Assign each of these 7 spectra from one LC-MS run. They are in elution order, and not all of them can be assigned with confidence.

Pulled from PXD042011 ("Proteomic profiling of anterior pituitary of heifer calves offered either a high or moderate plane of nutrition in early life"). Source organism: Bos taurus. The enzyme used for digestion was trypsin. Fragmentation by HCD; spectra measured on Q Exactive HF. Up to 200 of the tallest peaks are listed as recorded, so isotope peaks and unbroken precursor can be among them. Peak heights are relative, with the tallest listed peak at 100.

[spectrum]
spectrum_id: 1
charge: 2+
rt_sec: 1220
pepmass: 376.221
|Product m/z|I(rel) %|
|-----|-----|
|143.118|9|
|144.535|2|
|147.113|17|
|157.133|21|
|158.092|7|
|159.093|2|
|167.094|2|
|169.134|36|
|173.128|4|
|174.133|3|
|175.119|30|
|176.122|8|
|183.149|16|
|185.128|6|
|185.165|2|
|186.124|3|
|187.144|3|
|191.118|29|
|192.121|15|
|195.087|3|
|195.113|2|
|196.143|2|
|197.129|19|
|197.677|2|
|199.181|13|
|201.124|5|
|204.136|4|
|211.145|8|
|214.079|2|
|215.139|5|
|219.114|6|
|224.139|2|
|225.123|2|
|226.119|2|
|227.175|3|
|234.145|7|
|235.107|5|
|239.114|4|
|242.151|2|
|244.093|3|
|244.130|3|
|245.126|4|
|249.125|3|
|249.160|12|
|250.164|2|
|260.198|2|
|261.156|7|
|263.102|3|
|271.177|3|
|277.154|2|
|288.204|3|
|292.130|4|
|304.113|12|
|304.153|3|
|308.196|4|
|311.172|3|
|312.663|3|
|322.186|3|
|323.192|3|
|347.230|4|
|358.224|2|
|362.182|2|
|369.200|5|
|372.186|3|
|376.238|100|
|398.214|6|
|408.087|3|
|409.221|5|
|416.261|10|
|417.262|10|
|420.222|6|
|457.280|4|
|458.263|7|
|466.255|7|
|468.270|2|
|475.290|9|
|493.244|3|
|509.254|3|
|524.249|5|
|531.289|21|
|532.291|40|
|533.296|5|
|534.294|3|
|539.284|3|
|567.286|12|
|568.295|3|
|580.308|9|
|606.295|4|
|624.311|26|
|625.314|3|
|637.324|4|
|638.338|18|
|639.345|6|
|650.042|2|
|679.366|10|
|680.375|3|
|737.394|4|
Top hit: no confident match

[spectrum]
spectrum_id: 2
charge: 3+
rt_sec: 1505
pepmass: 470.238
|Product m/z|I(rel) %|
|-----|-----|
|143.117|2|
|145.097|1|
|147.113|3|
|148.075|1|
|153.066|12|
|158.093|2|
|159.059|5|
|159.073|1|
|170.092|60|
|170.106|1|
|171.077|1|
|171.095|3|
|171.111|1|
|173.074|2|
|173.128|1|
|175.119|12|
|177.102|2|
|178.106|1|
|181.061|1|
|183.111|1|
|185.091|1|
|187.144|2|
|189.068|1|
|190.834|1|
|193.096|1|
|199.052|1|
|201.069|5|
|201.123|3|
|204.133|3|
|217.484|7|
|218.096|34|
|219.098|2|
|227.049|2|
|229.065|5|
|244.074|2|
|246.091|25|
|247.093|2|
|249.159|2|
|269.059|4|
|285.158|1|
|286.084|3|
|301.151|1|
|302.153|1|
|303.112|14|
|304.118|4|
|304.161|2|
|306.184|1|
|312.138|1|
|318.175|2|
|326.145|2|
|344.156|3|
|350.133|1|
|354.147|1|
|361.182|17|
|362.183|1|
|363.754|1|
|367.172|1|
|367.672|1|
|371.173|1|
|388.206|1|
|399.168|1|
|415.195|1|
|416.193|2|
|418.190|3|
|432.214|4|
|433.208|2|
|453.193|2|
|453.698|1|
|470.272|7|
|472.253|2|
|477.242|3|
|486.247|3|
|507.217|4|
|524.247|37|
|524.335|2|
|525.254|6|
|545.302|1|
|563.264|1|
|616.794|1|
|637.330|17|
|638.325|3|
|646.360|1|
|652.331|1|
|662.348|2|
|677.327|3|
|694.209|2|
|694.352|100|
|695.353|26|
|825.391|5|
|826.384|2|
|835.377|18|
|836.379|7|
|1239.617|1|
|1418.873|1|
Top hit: not identified

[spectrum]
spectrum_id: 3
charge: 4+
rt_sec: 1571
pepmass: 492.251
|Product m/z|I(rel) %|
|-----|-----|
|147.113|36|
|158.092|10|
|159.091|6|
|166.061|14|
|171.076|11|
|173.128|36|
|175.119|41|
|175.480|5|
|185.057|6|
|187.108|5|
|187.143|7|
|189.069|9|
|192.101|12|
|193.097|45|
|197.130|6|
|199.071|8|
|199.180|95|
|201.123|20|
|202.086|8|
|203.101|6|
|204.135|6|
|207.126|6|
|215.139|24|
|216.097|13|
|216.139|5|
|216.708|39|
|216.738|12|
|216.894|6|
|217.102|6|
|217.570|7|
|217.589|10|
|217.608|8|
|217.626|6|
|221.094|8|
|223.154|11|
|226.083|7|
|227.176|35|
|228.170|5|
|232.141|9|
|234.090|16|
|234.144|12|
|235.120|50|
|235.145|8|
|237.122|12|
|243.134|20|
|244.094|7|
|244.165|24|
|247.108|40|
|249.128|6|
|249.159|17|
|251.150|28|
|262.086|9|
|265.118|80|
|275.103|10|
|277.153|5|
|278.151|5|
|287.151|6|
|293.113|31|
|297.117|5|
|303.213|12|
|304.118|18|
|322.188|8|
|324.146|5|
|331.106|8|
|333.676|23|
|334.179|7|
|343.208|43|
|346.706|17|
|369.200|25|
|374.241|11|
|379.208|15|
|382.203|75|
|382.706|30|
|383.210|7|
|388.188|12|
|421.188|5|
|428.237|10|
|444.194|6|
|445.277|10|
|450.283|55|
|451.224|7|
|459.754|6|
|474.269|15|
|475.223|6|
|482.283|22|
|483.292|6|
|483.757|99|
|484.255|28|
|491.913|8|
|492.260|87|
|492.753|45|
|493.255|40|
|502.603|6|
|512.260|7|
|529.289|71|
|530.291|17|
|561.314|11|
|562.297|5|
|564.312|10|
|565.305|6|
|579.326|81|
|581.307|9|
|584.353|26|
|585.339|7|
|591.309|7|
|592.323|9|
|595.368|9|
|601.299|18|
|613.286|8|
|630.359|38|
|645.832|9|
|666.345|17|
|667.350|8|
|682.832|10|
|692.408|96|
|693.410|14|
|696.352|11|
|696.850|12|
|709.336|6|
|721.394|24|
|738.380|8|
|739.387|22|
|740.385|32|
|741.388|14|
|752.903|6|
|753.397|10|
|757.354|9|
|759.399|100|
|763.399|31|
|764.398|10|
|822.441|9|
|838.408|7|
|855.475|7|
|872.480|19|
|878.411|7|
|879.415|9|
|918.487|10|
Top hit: not identified

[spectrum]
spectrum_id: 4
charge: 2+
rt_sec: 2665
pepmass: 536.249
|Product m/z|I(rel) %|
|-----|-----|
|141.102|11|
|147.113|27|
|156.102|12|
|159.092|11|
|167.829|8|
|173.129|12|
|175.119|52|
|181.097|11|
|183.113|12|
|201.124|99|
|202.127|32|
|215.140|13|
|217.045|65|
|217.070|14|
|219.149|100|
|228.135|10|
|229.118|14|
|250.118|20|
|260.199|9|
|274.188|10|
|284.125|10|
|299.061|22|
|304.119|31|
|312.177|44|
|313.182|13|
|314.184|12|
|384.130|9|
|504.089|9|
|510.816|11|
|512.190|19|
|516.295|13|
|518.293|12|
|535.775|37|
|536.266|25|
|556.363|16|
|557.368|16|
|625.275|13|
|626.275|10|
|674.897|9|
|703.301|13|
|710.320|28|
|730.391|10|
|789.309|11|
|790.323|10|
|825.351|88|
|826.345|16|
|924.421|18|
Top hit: no peptide assigned

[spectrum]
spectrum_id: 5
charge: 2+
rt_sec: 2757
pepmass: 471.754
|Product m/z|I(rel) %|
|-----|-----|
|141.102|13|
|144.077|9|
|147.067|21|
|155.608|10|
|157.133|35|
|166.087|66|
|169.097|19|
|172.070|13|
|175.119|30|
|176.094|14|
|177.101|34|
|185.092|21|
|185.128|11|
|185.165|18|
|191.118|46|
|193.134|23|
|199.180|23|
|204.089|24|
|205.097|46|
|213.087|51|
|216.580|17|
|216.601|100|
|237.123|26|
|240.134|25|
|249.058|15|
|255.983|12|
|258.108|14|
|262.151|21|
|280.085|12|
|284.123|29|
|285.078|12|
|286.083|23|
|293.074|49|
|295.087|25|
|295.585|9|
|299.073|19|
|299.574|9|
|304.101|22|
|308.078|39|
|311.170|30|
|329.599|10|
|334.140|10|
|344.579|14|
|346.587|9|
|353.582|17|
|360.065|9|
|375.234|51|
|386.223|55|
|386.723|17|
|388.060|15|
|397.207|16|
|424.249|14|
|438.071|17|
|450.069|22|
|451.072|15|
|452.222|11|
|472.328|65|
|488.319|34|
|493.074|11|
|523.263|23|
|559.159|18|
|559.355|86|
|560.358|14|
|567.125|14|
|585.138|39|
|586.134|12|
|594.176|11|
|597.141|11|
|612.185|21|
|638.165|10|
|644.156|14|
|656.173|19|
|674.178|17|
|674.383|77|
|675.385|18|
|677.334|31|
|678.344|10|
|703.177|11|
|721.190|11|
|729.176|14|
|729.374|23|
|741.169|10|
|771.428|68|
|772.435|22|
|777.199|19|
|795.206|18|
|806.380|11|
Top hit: unidentified

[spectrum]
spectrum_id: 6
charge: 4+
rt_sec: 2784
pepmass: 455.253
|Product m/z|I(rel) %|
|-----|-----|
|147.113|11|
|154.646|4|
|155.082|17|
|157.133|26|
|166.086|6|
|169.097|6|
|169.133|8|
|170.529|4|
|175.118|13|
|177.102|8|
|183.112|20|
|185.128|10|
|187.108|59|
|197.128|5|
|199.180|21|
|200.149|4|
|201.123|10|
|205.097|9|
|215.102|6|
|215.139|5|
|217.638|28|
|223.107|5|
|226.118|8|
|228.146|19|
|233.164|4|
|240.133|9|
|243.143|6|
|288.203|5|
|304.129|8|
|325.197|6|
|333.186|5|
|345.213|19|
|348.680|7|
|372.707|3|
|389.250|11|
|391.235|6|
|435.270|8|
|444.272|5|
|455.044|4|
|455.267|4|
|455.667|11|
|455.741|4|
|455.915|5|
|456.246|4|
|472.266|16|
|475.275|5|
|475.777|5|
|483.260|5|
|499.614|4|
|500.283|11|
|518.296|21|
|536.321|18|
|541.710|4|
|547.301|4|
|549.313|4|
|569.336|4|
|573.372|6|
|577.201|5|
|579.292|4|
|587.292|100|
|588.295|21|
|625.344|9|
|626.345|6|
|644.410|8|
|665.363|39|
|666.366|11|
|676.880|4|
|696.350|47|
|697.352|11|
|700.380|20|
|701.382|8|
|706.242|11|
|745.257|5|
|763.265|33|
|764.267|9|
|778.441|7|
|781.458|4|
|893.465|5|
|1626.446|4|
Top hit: no peptide assigned
Several fragments fit a peptide of similar m/z: RAPFDLFENKK, 3+, precursor 455.58. Ions: y1 147.113, b2 228.146, b3 325.197, y3 389.250, b4 472.266, y4 518.296, b5 587.292, y5 665.363, b6 700.380, y6 778.441

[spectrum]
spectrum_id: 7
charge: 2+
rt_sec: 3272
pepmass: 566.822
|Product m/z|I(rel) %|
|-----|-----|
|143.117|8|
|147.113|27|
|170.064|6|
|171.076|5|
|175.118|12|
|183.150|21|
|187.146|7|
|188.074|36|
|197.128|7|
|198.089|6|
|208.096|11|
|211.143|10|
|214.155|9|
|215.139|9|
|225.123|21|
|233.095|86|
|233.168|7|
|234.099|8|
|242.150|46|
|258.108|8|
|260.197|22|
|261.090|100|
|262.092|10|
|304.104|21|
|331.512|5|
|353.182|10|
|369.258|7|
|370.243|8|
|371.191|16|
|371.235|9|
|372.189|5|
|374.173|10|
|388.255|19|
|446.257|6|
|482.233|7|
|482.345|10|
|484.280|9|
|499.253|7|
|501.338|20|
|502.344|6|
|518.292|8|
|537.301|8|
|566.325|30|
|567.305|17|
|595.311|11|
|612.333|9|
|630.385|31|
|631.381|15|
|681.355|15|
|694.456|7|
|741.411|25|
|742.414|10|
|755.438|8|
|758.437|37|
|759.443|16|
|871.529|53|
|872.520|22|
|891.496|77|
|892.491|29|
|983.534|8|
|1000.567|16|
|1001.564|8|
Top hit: LQPLYETLR
ID confidence: likely, 80%
Also possible: anything else [long shot, 20%]
Fragment ions:
m/z 175.118: y1
m/z 214.155: a2
m/z 225.123: b2-NH3
m/z 242.150: b2
m/z 518.292: y4
m/z 681.355: y5
m/z 891.496: y7
m/z 892.491: y7 M+1
Probable co-eluting peptide: MELQEIQLK, 2+, precursor 566.31. Ions: y1 147.113, y2 260.197, b2 261.090, b3 374.173, y3 388.255, y4 501.338, y5 630.385, y6 758.437, y7 871.529, y8 1000.567